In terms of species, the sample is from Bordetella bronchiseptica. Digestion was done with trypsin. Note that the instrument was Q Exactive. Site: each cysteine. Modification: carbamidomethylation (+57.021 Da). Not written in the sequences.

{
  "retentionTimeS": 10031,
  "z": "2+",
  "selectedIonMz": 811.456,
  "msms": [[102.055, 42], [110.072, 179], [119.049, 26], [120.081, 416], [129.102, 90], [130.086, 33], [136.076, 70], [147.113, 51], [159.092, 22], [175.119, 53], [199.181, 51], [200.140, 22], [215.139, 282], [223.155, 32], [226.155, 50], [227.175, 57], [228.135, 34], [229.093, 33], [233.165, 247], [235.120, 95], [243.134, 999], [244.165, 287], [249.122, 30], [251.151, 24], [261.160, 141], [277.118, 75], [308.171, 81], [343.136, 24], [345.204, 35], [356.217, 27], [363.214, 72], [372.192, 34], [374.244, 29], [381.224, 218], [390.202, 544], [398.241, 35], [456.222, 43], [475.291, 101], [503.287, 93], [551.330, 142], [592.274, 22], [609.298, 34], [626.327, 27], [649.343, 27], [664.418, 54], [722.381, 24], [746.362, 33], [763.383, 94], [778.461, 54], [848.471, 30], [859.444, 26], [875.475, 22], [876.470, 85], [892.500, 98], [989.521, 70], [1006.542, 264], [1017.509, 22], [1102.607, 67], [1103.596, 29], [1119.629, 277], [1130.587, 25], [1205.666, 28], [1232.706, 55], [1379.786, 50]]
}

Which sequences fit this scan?
1) LEFIINNNIGIHPK | high

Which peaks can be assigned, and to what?
y1 147.11, y2 244.17, y3 381.22, y5 551.33, y6 664.42, y7 778.46, y8 892.50, y9 1006.54, y10 1119.63, y11 1232.71, y12 1379.79, b2 243.13, b3 390.20, b4 503.29, y1-H2O 129.10, y1-NH3 130.09, y2-H2O 226.16, y3-H2O 363.21, y8-NH3 875.48, y9-NH3 989.52, y10-NH3 1102.61, b3-H2O 372.19, a2 215.14, a4 475.29, int(II-CO) 199.18, int(IN-CO) 200.14, int(IH-CO) 223.16, int(II) 227.18, int(IN) 228.14, int(NN) 229.09, int(FI-CO) 233.17, int(HP) 235.12, int(EF-CO) 249.12, int(IH) 251.15, int(FI) 261.16, int(EF) 277.12, int(GIH) 308.17, int(NNN) 343.14, int(FII) 374.24, int(NIGI) 398.24, int(INNN) 456.22, imm E 102.06, imm H 110.07, imm F 120.08